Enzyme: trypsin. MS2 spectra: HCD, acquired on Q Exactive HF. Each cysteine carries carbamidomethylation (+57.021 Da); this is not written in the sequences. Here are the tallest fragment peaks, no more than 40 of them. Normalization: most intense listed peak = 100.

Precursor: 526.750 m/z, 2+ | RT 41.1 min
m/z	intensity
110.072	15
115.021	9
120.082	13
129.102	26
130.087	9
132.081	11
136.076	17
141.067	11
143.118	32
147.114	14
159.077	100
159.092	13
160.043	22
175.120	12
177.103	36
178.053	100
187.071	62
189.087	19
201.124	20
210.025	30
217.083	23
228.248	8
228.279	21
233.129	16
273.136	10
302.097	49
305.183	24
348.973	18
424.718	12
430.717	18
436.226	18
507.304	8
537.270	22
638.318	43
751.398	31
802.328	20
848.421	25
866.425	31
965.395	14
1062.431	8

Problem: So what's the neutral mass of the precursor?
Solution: 1051.485 Da, which is the difference m/z − 1.00728 multiplied by 2.

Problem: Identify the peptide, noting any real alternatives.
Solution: DADLTTMSAK
Match confidence: firm

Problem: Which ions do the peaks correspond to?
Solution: 147.114 [y1], 305.183 [y3], 436.226 [y4], 537.270 [y5], 638.318 [y6], 751.398 [y7], 866.425 [y8], 187.071 [b2], 302.097 [b3], 129.102 [y1-H2O], 130.087 [y1-NH3], 201.124 [y2-NH3], 848.421 [y8-H2O], 424.718 [y8-H2O^2], 159.077 [a2]

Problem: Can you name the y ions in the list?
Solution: y1, y3, y4, y5, y6, y7 and y8.

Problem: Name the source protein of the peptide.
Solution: Upstream activation factor subunit spp27-like (LOC112464664, A0A6J1QZ12, Temnothorax curvispinosus), residues 19 to 28.

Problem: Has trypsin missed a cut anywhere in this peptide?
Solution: It has none.